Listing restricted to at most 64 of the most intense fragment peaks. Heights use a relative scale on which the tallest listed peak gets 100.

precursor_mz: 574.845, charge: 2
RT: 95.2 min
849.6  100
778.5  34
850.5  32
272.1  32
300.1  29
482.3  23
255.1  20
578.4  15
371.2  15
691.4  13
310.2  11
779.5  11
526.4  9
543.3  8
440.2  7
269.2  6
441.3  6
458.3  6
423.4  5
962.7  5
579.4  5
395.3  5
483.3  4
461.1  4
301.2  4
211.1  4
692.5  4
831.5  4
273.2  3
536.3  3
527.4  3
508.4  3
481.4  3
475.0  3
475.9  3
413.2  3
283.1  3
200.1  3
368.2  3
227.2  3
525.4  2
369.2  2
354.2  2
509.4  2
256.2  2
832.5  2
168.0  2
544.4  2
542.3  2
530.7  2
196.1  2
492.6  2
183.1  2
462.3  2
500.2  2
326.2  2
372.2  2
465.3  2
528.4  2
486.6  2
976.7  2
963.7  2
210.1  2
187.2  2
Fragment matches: 269.2 -> y2 +IH, 368.2 -> y3 +V, 481.4 -> y4 +L, 578.4 -> y5 +P, 691.4 -> y6 +I, 778.5 -> y7 +S, 849.6 -> y8 +A, 962.7 -> y9 +L, 482.3 -> y9 2+, 300.1 -> b2 +WL, 371.2 -> b3 +A, 458.3 -> b4 +S, 831.5 -> y8-H2O, 440.2 -> b4-H2O, 272.1 -> a2, 543.3 -> a5, 372.2 -> b3 13C, 579.4 -> y5 13C, 692.5 -> y6 13C, 779.5 -> y7 13C, 832.5 -> y8-H2O 13C, 850.5 -> y8 13C, 963.7 -> y9 13C
First choice: WLASIPLVIH
Confidence: 99%
Mods: none; Molecular formula: C57H89N13O12; Theoretical neutral mass: 1147.6754 Da; Intensity explained: 71%; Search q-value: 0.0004; Source protein: Uncharacterized protein (mhp493, Q600G2); Neutral mass: 1147.675 Da; Order not shown by the fragments: I9-H10

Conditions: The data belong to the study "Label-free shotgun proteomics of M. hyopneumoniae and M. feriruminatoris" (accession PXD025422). Organisms in this study: Mesomycoplasma hyopneumoniae 232 and Mycoplasma feriruminatoris. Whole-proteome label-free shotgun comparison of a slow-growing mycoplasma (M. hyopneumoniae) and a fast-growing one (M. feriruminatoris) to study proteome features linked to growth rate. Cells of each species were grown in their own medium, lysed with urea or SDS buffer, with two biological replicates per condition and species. Recorded for this sample: strain: 232; material: cells; medium: Hayflick medium without glucose with 0.5% sodium pyruvate; time: 48 h growth. Proteins were digested with trypsin. For these measurements the instrument was LTQ Orbitrap Velos and fragmentation was done by CID. Fragments were measured at unit resolution, so match them within 0.5 m/z.